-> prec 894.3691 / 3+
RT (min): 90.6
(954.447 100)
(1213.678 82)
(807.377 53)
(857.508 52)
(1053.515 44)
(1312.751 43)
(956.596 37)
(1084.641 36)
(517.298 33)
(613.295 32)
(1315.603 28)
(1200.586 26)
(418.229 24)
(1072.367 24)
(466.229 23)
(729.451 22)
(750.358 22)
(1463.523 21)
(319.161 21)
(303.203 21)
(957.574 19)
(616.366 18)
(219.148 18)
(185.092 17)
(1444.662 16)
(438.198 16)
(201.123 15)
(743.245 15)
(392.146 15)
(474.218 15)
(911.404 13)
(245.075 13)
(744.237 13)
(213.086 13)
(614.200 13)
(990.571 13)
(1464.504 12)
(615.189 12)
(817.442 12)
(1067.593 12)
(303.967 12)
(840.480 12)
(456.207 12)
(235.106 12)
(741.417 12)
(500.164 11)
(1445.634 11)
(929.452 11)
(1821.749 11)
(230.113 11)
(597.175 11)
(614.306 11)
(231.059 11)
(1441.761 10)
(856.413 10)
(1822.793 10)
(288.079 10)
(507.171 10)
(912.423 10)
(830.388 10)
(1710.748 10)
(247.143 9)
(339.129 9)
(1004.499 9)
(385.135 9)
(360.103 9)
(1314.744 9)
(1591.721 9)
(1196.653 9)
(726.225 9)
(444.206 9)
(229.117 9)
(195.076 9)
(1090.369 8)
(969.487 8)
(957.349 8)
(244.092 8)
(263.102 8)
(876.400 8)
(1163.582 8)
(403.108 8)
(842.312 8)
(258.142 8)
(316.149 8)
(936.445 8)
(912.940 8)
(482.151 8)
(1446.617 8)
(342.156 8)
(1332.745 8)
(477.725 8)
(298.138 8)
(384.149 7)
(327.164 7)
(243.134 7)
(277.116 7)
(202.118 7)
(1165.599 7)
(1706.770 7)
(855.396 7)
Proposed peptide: QTGDDDEVDDFEDFVFGHFFGDK
Estimated confidence: secure
Modified residues: none | Formula: C120H157N27O44 | Error: -0.9 ppm | Cleavages seen: 14 of 22 | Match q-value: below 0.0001 | Measured neutral mass: 2680.085 Da | Order taken from the database: Q1-T2, G3-V8, G21-K23
Ions assigned: 954.447 y8 | 807.377 y7 | 1053.515 y9 | 613.295 y5 | 1315.603 y11 | 1200.586 y10 | 1072.367 b10-H2O | 466.229 y4 | 750.358 y6 | 1463.523 b13-H2O | 319.161 y3 | 1444.662 y12 | 743.245 b7-H2O | 392.146 internal DFE | 911.404 y15^2+ | 744.237 b7-NH3 | 213.086 b2-NH3 | 614.200 b6-H2O | 1464.504 b13-NH3 | 615.189 b6-NH3 | 500.164 b5-NH3 | 1821.749 y15 | 230.113 b2 | 507.171 internal DDFE | 385.135 b4-NH3 | 360.103 internal DDE | 1591.721 y13 | 1090.369 b10 | 957.349 b9-H2O | 403.108 internal GDDD | 842.312 b8-H2O | 936.445 y8-H2O | 342.156 internal FGH | 477.725 y8^2+ | 384.149 b4-H2O | 202.118 a2 | 1706.770 y14

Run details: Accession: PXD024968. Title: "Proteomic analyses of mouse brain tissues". Species of origin: Mus musculus. Proteolysis: trypsin. Precursors were fragmented using HCD; instrument: Q Exactive HF.